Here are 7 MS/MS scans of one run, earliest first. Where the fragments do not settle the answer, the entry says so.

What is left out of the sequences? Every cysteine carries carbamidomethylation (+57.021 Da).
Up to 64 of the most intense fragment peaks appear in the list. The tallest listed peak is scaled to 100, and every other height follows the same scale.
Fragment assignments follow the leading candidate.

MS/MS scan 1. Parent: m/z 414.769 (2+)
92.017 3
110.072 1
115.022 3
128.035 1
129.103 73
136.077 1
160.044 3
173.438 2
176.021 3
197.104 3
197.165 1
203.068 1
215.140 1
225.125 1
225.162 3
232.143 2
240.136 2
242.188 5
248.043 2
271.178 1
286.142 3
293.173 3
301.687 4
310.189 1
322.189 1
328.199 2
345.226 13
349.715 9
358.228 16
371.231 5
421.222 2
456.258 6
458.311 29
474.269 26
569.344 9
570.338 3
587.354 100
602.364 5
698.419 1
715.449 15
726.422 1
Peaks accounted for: 345.226 y3 | 458.311 y4 | 587.354 y5 | 715.449 y6 | 358.228 y6^2 | 242.188 b2 | 371.231 b3 | 271.178 y2-NH3 | 328.199 y3-NH3 | 569.344 y5-H2O | 698.419 y6-NH3 | 349.715 y6-NH3^2 | 225.162 b2-NH3 | 456.258 int EIGR
Shortlist: {"LKEIGRI": "65%"}

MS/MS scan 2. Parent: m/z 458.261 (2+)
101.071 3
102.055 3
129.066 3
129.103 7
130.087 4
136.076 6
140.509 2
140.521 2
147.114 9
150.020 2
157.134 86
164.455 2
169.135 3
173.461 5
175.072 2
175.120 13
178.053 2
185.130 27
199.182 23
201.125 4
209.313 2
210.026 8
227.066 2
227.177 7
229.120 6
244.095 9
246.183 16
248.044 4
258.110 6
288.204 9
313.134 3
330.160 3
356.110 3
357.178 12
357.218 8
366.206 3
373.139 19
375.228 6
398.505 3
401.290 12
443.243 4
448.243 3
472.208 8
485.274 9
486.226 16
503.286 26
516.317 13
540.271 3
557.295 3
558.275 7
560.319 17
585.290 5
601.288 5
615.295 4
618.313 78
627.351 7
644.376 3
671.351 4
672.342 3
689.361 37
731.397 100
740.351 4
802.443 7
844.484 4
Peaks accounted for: 147.114 y1 | 246.183 y2 | 375.228 y3 | 503.286 y4 | 618.313 y5 | 731.397 y6 | 366.206 y6^2 | 844.484 y7 | 185.130 b2 | 129.103 y1-H2O | 130.087 y1-NH3 | 357.218 y3-H2O | 485.274 y4-H2O | 601.288 y5-NH3 | 157.134 a2 | 199.182 int LI-CO | 201.125 int ID-CO | 227.177 int LI | 229.120 int ID | 244.095 int DQ | 258.110 int QE | 357.178 int IDQ | 373.139 int DQE | 472.208 int DQEV | 486.226 int IDQE | 101.071 Imm-Q | 102.055 Imm-E
Shortlist: {"ALIDQEVK": "99%"}
Share of listed intensity explained: 70%
Residues the ladder does not order: none

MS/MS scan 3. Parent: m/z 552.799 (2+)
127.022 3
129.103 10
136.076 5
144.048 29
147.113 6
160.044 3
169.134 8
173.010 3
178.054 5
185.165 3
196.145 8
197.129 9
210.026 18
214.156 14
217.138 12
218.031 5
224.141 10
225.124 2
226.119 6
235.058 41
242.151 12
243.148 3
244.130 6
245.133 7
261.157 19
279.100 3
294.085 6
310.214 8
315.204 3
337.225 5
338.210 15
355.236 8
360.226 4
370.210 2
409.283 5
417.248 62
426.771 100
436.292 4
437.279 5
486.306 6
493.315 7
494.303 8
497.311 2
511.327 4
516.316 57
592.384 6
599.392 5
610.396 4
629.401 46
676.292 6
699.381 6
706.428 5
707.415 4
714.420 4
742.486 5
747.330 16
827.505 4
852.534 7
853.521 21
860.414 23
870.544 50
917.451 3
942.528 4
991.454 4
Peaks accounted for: no assignments
Shortlist: unknown

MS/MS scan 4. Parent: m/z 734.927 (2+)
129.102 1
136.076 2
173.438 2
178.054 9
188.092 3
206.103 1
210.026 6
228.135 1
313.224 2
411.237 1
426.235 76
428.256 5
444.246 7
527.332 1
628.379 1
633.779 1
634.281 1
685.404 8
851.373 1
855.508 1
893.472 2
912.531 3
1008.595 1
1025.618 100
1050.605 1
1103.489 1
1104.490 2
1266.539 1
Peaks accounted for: 855.508 b8 | 428.256 b8^2 | 1025.618 b10 | 228.135 int GVA
Shortlist: {"KKAELEGVAVTAPR": "25%"}

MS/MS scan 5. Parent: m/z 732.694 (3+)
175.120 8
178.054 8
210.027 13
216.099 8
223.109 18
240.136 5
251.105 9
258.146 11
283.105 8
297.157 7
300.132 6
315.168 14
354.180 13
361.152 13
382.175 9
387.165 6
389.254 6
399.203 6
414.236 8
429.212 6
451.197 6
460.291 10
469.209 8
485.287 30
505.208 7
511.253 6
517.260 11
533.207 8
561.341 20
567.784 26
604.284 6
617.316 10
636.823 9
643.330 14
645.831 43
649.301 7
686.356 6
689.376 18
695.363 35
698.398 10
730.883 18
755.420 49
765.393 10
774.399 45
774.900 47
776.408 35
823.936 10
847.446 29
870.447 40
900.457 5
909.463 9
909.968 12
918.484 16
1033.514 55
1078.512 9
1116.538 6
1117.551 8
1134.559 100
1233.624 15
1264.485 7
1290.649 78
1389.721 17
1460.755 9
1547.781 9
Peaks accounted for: no assignments
Shortlist: no peptide assigned

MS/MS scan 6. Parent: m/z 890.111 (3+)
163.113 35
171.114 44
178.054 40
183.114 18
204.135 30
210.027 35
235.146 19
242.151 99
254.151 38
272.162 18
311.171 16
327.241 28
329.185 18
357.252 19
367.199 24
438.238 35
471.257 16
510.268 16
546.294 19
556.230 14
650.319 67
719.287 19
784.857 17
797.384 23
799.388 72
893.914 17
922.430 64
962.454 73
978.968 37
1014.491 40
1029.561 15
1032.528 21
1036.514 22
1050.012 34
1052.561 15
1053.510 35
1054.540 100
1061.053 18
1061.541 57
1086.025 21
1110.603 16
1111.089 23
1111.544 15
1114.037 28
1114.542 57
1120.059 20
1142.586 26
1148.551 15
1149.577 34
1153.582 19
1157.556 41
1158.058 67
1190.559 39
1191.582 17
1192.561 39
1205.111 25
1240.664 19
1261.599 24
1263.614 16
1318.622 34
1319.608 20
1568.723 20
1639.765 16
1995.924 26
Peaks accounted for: 204.135 y2 | 367.199 y3 | 438.238 y4 | 650.319 y6 | 797.384 y7 | 1053.510 y10 | 1190.559 y11 | 1261.599 y12 | 1318.622 y13 | 1568.723 y15 | 784.857 y15^2 | 1639.765 y16 | 893.914 y17^2 | 922.430 y18^2 | 978.968 y19^2 | 1014.491 y20^2 | 1050.012 y21^2 | 1114.037 y23^2 | 1157.556 y24^2 | 171.114 b2 | 242.151 b3 | 1148.551 y24-H2O^2 | 254.151 int ALS-H2O | 272.162 int ALS | 329.185 int GALS | 1114.542 y23^2 M+1 | 1158.058 y24^2 M+1
Shortlist: {"LGALSGAAALGFASYGAHGAQFPDAYGK": "99%"}
Share of listed intensity explained: 49%
Residues the ladder does not order: L1-G2, G6-A7, S14-Y15, G19-Q21, P23-D24, G27-K28
Likely also present: LGKDPNTYFIVGTAMVYPEEAEPK, 3+, precursor 890.45. Ions: 799.388 y7 | 962.454 y8 | 1036.514 b9 | 1192.561 y10

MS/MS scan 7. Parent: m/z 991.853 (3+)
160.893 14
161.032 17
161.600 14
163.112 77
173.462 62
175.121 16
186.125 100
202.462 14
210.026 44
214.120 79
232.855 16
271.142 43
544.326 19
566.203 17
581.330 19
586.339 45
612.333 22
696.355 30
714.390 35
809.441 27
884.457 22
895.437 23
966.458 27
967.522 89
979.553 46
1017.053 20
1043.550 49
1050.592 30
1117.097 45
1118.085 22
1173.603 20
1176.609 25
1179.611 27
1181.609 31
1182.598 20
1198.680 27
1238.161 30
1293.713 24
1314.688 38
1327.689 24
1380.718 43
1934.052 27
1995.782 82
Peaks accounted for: 581.330 y5 | 696.355 y6 | 809.441 y7 | 979.553 y9 | 1050.592 y10 | 1179.611 y11 | 1934.052 y18 | 967.522 y18^2 | 1017.053 y19^2 | 1117.097 y21^2 | 1181.609 y22^2 | 1238.161 y23^2 | 1380.718 y26^2 | 214.120 b2 | 271.142 b3 | 612.333 b6 | 186.125 a2
Shortlist: {"NVGLDIEAEVPAVKDMLEAGILDTYLGK": "90%"}
Share of listed intensity explained: 47%
Residues the ladder does not order: N1-V2, L4-D5, A8-E9, P11-L17, G20-I21, T24-K28

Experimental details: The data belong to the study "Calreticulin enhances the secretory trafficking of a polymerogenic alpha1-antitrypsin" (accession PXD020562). Source species: Homo sapiens. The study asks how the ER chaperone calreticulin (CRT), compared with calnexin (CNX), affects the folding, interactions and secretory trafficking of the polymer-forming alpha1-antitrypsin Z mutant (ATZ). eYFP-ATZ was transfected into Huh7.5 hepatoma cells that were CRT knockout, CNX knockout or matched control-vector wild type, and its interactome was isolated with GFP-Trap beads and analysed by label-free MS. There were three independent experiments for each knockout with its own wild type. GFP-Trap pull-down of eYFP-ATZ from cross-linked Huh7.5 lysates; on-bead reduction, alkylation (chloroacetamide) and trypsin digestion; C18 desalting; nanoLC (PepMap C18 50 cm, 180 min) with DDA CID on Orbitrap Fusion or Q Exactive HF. Sample conditions: strain: Huh7.5; material: hepatoma cells; treatment: transfected with eYFP-ATZ; extract: GFP-Trap pull-down of eYFP-ATZ. Proteolysis was carried out with trypsin. Fragmentation: HCD.